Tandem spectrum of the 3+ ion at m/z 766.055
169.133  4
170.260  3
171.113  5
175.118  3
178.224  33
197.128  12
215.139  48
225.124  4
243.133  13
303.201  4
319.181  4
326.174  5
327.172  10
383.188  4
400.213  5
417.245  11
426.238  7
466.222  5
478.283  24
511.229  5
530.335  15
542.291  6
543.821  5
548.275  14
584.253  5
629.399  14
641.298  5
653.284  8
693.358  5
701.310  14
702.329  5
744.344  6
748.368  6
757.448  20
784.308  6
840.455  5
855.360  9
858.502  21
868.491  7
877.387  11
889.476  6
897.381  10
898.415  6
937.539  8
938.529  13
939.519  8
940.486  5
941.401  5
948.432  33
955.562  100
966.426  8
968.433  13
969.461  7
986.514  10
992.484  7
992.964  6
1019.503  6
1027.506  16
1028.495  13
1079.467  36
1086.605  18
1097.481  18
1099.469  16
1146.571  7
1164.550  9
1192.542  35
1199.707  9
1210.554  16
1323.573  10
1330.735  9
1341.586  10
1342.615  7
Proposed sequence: ELASQNDHAMLMPTQVLNGVK [firm]
Modified residues: none
Intensity explained: 60%
Bond coverage: 11 of 20
Source protein: Carbonic anhydrase (A0A075WUA8)
Residues: 87-107
Observed mass: 2295.143 Da
Stretches of unproven order: E1-L2, A3-A9, G19-K21
Peak identities: a2 215.139, b2-H2O 225.124, b2 243.133, y3 303.201, b4-H2O 383.188, y4-NH3 400.213, y4 417.245, y9++ 478.283, y5 530.335, y6 629.399, y7 757.448, y8 858.502, b8-H2O 877.387, y9-H2O 937.539, y9-NH3 938.529, b9-H2O 948.432, y9 955.562, b9 966.426, y19++ 1027.506, b10-H2O 1079.467, y10 1086.605, b10 1097.481, b11-H2O 1192.542, b11 1210.554, b12-H2O 1323.573, y12 1330.735, b12 1341.586

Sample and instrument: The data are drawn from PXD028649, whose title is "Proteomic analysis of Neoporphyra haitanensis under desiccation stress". This sample is of Pyropia haitanensis origin. Conditions of this sample: material: thalli; treatment: desiccation to 5% relative water content. Proteolytic enzyme: trypsin. Data were collected with HCD fragmentation on Orbitrap Fusion Lumos.